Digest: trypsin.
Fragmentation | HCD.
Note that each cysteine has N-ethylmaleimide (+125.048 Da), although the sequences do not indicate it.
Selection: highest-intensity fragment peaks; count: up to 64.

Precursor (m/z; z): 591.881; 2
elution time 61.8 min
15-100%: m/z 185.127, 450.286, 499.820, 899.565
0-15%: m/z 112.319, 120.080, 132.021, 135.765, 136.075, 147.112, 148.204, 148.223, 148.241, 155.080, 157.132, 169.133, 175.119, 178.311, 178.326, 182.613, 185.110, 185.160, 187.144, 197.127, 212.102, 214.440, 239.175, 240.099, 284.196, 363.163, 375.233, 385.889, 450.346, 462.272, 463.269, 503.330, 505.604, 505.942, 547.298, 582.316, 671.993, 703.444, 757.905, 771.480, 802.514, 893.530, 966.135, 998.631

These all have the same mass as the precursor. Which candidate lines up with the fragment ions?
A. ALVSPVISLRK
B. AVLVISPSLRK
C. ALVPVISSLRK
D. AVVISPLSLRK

C, sequence ALVPVISSLRK. For the b and y ions, the match counts are 8 for A, 5 for B, 10 for C and 2 for D.

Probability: 99%
Peaks accounted for:
| m/z | ion |
|---|---|
| 147.112 | y_1 |
| 157.132 | a_2 |
| 169.133 | int(VP-28) |
| 185.127 | b_2 |
| 197.127 | int(VP) |
| 284.196 | b_3 |
| 450.286 | y_8^2 |
| 499.820 | y_9^2 |
| 503.330 | y_4 |
| 703.444 | y_6 |
| 802.514 | y_7 |
| 899.565 | y_8 |
| 998.631 | y_9 |